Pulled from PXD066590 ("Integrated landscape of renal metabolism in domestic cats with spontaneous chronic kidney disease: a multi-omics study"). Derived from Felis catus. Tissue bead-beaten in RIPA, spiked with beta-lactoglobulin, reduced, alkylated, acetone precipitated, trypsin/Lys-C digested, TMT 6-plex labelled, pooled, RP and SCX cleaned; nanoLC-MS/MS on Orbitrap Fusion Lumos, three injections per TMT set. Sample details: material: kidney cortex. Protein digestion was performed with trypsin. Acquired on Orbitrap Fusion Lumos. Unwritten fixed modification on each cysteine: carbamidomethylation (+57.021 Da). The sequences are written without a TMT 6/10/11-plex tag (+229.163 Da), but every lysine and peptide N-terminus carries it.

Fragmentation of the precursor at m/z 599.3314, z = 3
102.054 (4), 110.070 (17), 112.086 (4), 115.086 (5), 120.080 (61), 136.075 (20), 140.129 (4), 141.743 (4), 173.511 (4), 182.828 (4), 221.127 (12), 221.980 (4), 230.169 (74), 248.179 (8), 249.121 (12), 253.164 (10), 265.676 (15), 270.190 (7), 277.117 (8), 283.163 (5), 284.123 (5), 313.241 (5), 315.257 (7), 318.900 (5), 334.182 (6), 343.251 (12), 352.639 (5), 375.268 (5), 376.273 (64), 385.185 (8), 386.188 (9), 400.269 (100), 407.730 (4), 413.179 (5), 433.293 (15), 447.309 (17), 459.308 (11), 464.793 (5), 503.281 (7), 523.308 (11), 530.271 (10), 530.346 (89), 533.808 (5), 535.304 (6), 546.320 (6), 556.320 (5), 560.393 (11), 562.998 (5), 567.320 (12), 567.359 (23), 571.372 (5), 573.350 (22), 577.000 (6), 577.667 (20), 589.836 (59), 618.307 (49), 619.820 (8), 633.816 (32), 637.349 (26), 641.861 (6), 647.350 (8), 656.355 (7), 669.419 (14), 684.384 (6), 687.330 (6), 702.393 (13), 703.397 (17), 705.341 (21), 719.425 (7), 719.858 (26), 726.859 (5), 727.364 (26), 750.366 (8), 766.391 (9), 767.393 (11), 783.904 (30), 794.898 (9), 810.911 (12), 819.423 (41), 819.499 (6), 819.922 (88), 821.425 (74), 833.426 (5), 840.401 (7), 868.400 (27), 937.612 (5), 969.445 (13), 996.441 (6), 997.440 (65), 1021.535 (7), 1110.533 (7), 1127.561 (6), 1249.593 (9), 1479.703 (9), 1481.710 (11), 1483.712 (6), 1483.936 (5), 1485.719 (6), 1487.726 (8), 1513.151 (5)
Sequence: LCDSYEIRPGK 0.99
Chemical formula: C73[13C]8H132N18[15N]2O23S | Calculated monoisotopic mass: 1794.9704 Da | Precursor error: +1.1 ppm | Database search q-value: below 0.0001 | Protein match: RRM domain-containing protein (HNRNPR, A0ABI8A0B9) | Residues: 232-242 | Precursor neutral mass: 1794.972 Da
Peaks accounted for: 102.054 Imm-E; 112.086 Imm-R-17; 136.075 Imm-Y; 230.169 cleaved tag; 265.676 y_3(2+); 270.190 int IR; 315.257 a_1; 343.251 b_1; 376.273 y_1; 400.269 y_5(2+); 433.293 y_2; 464.793 y_6(2+); 503.281 b_2; 530.346 y_3; 546.320 y_7(2+); 589.836 y_8(2+); 618.307 b_3; 633.816 b_8(2+); 647.350 y_9(2+); 669.419 y_4-17; 687.330 b_4-18; 705.341 b_4; 727.364 y_10(2+); 840.401 a_5; 868.400 b_5; 969.445 a_6; 997.440 b_6; 1110.533 b_7; 1249.593 b_8-17